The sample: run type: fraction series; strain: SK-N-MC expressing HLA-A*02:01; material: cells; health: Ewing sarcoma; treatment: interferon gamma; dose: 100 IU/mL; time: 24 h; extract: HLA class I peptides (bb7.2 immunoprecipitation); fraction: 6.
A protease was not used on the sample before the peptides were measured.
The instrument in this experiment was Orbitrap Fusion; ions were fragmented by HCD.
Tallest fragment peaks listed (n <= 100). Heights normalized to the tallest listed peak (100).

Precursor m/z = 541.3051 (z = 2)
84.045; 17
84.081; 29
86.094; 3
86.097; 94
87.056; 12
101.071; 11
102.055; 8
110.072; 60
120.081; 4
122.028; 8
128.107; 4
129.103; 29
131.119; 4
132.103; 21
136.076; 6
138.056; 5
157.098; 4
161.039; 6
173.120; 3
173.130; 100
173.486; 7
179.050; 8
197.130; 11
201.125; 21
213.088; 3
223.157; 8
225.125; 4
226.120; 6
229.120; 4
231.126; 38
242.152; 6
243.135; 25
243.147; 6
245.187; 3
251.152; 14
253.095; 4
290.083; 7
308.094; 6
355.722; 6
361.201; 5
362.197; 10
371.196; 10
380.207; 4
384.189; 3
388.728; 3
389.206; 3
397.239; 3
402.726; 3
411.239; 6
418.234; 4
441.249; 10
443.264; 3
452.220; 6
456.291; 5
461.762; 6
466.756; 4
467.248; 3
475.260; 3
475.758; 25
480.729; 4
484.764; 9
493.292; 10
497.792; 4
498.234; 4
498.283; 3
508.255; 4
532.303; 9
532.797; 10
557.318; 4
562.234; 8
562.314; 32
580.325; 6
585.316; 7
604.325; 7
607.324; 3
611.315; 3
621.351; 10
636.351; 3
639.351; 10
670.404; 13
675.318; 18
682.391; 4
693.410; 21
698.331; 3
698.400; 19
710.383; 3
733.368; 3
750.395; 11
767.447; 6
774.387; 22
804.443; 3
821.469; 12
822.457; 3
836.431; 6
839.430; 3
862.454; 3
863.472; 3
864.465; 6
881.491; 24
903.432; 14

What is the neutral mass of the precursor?
Result 1080.596 Da; calc: (m/z − 1.00728) × 2.

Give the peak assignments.
132.103 y1 +L
389.206 y3 +QE
639.351 y5 +HL
767.447 y6 +K
881.491 y7 +N
441.249 y7(2+)
497.792 y8(2+) +L
201.125 b2 +SL
443.264 b4 +NK
580.325 b5 +H
693.410 b6 +L
821.469 b7 +Q
411.239 b7(2+)
475.758 b8(2+) +E
243.135 y2-H2O
371.196 y3-H2O
863.472 y7-H2O
864.465 y7-NH3
562.314 b5-H2O
804.443 b7-NH3
402.726 b7-NH3(2+)
466.756 b8-H2O(2+)
467.248 b8-NH3(2+)
173.130 a2
532.303 p-H2O(2+)
532.797 p-NH3(2+)
223.157 int. HL-CO
242.152 int. LQ
243.147 int. NK
251.152 int. HL
380.207 int. NKH
493.292 int. LNKH
508.255 int. HLQE
84.045 immonium E-H2O
84.081 immonium K-NH3
86.097 immonium L/I
87.056 immonium N
101.071 immonium Q
102.055 immonium E
110.072 immonium H

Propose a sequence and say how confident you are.
SLNKHLQEL
Reliability: 99%

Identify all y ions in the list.
y1, y3, y5, y6, y7 and y8.

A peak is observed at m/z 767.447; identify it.
m/z 767.447 is y6: the last 6 residues (KHLQEL), charge 1+.